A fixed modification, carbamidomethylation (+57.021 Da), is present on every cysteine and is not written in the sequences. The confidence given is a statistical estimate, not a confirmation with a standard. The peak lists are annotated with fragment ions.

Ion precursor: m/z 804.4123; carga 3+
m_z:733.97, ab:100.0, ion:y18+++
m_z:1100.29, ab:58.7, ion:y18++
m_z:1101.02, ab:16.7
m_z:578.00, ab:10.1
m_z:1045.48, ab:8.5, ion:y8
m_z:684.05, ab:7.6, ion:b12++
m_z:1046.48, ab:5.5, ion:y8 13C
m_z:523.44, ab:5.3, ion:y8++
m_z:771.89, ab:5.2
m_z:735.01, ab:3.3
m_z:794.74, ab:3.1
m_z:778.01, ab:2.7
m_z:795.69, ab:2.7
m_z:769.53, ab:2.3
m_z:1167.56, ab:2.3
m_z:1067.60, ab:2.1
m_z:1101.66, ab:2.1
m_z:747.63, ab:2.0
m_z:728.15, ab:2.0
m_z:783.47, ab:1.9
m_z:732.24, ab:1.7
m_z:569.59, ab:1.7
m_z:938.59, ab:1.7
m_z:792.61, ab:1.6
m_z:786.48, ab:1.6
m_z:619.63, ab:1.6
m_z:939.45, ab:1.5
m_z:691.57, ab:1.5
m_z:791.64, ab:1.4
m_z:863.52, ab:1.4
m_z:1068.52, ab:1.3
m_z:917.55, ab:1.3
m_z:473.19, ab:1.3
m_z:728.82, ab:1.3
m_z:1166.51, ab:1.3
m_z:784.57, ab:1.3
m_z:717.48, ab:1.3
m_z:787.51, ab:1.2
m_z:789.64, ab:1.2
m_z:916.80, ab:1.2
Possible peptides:
1. VIPNRPPGIYMQPDFNVYYK: 90%
Modified residues: none
Chemical formula: C114H167N27O29S
Matched intensity: 68%
Backbone bonds with an ion: 2 of 19
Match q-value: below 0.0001
Organism: Magallana gigas
Measured neutral mass: 2410.215 Da

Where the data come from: The sample material stems from Magallana gigas. Conditions of this sample: material: gill mitochondria; extract: phosphoprotein-enriched mitochondrial proteins. Enzyme used for proteolysis: trypsin. Fragment tolerance: 0.5 m/z.